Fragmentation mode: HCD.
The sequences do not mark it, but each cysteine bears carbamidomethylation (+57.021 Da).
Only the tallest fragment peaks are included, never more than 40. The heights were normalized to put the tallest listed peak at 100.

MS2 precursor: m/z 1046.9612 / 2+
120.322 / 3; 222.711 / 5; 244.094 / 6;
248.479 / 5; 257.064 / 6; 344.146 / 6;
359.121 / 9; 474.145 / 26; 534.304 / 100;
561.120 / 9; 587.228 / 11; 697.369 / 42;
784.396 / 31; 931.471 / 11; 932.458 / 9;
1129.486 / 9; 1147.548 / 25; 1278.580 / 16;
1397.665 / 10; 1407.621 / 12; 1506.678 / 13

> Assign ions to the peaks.
| m/z | ion |
|---|---|
| 244.09 | b2 |
| 344.15 | internal DDI |
| 359.12 | b3 |
| 474.15 | b4 |
| 534.30 | y4 |
| 587.23 | b5 |
| 697.37 | y5 |
| 784.40 | y6 |
| 931.47 | y7 |
| 1147.55 | y9 |
| 1278.58 | y10 |
| 1407.62 | y11 |
| 1506.68 | y12 |

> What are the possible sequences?
NEDDIVEMSEFSYPVYR (prob. 99%)